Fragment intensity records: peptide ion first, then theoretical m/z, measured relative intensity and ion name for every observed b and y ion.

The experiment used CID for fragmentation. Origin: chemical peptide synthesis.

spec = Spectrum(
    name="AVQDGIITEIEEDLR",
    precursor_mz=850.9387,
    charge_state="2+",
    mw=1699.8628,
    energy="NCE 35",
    peakList=[(1629.8330,1,"y14"),(1530.7646,12,"y13"),(1526.7584,34,"b14"),(1413.6744,38,"b13"),(1402.7061,109,"y12"),(1298.6475,39,"b12"),(1287.6791,103,"y11"),(1230.6576,70,"y10"),(1169.6049,80,"b11"),(1117.5735,999,"y9"),(1040.5623,123,"b10"),(1004.4895,839,"y8"),(927.4782,97,"b9"),(903.4418,282,"y7"),(815.4202,23,"y14²⁺"),(798.4356,102,"b8"),(774.3992,275,"y6"),(765.8859,304,"y13²⁺"),(697.3879,191,"b7"),(661.3151,271,"y5"),(644.3432,5,"y11²⁺"),(615.8325,1,"y10²⁺"),(584.3038,237,"b6"),(532.2725,123,"y4"),(471.2198,32,"b5"),(452.2245,7,"y7²⁺"),(414.1983,48,"b4"),(403.2299,44,"y3"),(299.1714,17,"b3"),(288.2030,70,"y2")]
)

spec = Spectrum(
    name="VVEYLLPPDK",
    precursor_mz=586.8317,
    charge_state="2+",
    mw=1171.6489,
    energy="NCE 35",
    peakList=[(1073.5878,5,"y9"),(1026.5507,12,"b9"),(974.5193,139,"y8"),(911.5237,3,"b8"),(845.4767,76,"y7"),(814.4709,10,"b7"),(717.4182,865,"b6"),(682.4134,50,"y6"),(604.3341,87,"b5"),(569.3293,145,"y5"),(537.2975,6,"y9²⁺"),(491.2500,29,"b4"),(487.7633,23,"y8²⁺"),(456.2453,999,"y4"),(423.2420,3,"y7²⁺"),(359.1925,10,"y3"),(341.7103,2,"y6²⁺"),(328.1867,48,"b3"),(285.1683,2,"y5²⁺"),(262.1397,3,"y2"),(199.1441,29,"b2")]
)

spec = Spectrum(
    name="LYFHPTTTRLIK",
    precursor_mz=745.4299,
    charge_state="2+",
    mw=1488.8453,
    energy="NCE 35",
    peakList=[(1376.7686,1,"y11"),(1343.7471,25,"b11"),(1230.6630,13,"b10"),(1213.7052,23,"y10"),(1117.5789,14,"b9"),(1066.6367,84,"y9"),(961.4778,5,"b8"),(929.5778,999,"y8"),(860.4301,8,"b7"),(832.5251,49,"y7"),(759.3824,8,"b6"),(731.4774,32,"y6"),(688.8879,31,"y11²⁺"),(672.3771,147,"b11²⁺"),(658.3348,50,"b5"),(630.4297,22,"y5"),(615.8351,132,"b10²⁺"),(607.3562,124,"y10²⁺"),(561.2820,212,"b4"),(559.2931,39,"b9²⁺"),(533.8220,240,"y9²⁺"),(529.3820,13,"y4"),(481.2425,1,"b8²⁺"),(465.2926,33,"y8²⁺"),(424.2231,13,"b3"),(380.1949,2,"b6²⁺"),(373.2809,9,"y3"),(366.2423,1,"y6²⁺"),(277.1547,23,"b2"),(260.1969,6,"y2")]
)

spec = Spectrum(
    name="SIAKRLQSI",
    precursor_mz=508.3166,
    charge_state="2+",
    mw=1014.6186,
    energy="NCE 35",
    peakList=[(884.5312,25,"b8"),(815.5098,558,"y7"),(797.4992,182,"b7"),(744.4727,190,"y6"),(669.4406,72,"b6"),(616.3777,224,"y5"),(556.3566,77,"b5"),(464.8005,187,"y8²⁺"),(460.2766,13,"y4"),(442.7693,192,"b8²⁺"),(408.2585,999,"y7²⁺"),(400.2554,36,"b4"),(399.2532,244,"b7²⁺"),(372.7400,66,"y6²⁺"),(347.1925,16,"y3"),(335.2239,13,"b6²⁺"),(272.1605,42,"b3"),(219.1339,109,"y2"),(201.1234,203,"b2")]
)

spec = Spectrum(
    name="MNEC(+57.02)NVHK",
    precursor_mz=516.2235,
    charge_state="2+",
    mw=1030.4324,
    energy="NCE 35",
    peakList=[(900.3992,379,"y7"),(885.3342,570,"b7"),(786.3563,999,"y6"),(748.2753,169,"b6"),(657.3137,573,"y5"),(649.2068,46,"b5"),(535.1639,56,"b4"),(497.2831,416,"y4"),(450.7032,707,"y7²⁺"),(443.1707,127,"b7²⁺"),(393.6818,189,"y6²⁺"),(383.2401,78,"y3"),(375.1333,271,"b3"),(329.1605,25,"y5²⁺"),(284.1717,222,"y2"),(249.1452,9,"y4²⁺"),(246.0907,340,"b2"),(147.1128,41,"y1")]
)

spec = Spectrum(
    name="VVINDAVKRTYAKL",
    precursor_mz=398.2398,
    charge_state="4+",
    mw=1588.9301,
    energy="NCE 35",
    peakList=[(978.6095,1,"y8"),(751.4461,1,"y6"),(711.4036,1,"b7"),(696.4039,1,"y12²⁺"),(639.8619,21,"y11²⁺"),(630.3589,1,"b11²⁺"),(612.3351,1,"b6"),(595.3450,1,"y5"),(582.8404,9,"y10²⁺"),(541.2980,7,"b5"),(525.3269,4,"y9²⁺"),(497.6278,226,"y13³⁺"),(489.8084,3,"y8²⁺"),(464.6050,999,"y12³⁺"),(444.2541,1,"b12³⁺"),(440.2742,2,"y7²⁺"),(426.9103,23,"y11³⁺"),(426.2711,1,"b4"),(388.8960,3,"y10³⁺"),(376.2267,1,"y6²⁺"),(350.5537,13,"y9³⁺"),(332.5381,1,"b9³⁺"),(331.2340,1,"y3"),(312.2282,1,"b3"),(298.1761,1,"y5²⁺"),(293.8519,1,"y7³⁺"),(260.1969,1,"y2"),(251.1535,1,"y6³⁺"),(199.1441,54,"b2"),(166.1206,1,"y3²⁺"),(132.1019,2,"y1")]
)

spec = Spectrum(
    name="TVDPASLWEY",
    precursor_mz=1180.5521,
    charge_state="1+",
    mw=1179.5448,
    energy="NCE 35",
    peakList=[(1079.5044,1,"y9"),(999.4782,999,"b9"),(980.4360,356,"y8"),(870.4356,919,"b8"),(865.4091,669,"y7"),(768.3563,12,"y6"),(697.3192,47,"y5"),(684.3563,723,"b7"),(610.2871,20,"y4"),(571.2722,65,"b6"),(497.2031,29,"y3"),(484.2402,53,"b5"),(413.2031,4,"b4")]
)